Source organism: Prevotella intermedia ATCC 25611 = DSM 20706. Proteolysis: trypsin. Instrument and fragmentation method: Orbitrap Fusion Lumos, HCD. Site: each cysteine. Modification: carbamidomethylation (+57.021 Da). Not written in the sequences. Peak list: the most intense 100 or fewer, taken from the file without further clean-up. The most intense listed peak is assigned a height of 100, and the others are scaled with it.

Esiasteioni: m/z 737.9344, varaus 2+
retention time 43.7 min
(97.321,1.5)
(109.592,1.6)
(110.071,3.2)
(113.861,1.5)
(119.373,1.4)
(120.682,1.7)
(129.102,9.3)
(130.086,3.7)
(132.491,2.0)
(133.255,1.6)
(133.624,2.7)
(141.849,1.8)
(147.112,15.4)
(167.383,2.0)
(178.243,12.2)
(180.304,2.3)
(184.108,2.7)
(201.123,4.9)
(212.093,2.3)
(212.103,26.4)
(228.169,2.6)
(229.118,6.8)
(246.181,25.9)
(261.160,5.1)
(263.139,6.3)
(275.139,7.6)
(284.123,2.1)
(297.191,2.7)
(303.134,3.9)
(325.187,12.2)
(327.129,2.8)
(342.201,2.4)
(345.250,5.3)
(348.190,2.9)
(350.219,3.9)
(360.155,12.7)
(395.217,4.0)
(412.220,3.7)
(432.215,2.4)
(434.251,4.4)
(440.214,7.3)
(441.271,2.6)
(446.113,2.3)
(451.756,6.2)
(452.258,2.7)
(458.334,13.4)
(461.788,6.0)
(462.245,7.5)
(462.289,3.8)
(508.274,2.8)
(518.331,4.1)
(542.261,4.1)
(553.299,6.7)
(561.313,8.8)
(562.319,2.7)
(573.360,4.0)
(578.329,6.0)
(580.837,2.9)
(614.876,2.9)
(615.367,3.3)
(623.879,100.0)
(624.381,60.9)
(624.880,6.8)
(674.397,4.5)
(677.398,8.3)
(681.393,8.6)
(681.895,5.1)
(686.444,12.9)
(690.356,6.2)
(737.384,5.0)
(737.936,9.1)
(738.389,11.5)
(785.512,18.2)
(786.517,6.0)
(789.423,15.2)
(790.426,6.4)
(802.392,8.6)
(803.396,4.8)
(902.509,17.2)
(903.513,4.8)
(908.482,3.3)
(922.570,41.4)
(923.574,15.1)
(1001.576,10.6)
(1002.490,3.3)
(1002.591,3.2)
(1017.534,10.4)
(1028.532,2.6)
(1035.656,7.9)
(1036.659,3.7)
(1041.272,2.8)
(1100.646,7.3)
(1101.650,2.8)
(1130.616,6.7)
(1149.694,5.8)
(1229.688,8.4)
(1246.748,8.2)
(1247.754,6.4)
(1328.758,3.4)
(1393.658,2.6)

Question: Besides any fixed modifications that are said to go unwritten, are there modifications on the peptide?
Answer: No modifications to list.

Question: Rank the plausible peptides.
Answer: IDPNIHVIDLVVK
Conf.: 99%

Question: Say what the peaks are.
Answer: 623.879 is y11 2+; 624.381 is y11 2+ isotope; 922.570 is y8; 212.103 is internal-PN; 246.181 is y2; 785.512 is y7; 902.509 is b8; 147.112 is y1; 789.423 is b7; 923.574 is y8 isotope; 458.334 is y4; 686.444 is y6; 325.187 is internal-PNI; 1017.534 is b9; 129.102 is y1-H2O; 737.936 is precursor 2+; 561.313 is internal-PNIHV; 681.393 is y12 2+; 1229.688 is b11; 1246.748 is y11; 1035.656 is y9; 462.245 is internal-PNIH; 440.214 is b4; 624.880 is y11 2+ 2nd isotope; 229.118 is b2; 1130.616 is b10; 553.299 is b5; 1247.754 is y11 isotope; 790.426 is b7 isotope; 451.756 is b8 2+; 690.356 is b6; 461.788 is y8 2+; 786.517 is y7 isotope; 1149.694 is y10; 345.250 is y3; 681.895 is y12 2+ isotope; 201.123 is a2; 903.513 is b8 isotope; 674.397 is internal-PNIHVI; 518.331 is y9 2+; 395.217 is b7 2+; 573.360 is y5; 350.219 is internal-IHV; 462.289 is y8 2+ isotope; 1036.659 is y9 isotope; 130.086 is y1-NH3; 412.220 is a4; 1328.758 is b12; 615.367 is y11-NH3 2+; 110.071 is immonium H; 614.876 is y11-H2O 2+; 327.129 is internal-DPN; 562.319 is internal-PNIHV isotope; 452.258 is b8 2+ isotope; 184.108 is internal-PN-CO; 441.271 is internal-VIDL; 228.169 is y2-H2O; 342.201 is internal-IDL

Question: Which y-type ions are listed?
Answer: y1, y2, y3, y4, y5, y6, y7, y8, y9, y10, y11 and y12.

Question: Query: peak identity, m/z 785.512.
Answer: That's y7 at m/z 785.512, in other words the last 7 residues (VIDLVVK), charge 1+.

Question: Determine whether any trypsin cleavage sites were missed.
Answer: Count: 0.

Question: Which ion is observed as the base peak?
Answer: The peak at m/z 623.879 belongs to y11 2+, i.e. the last 11 residues (PNIHVIDLVVK), charge 2+.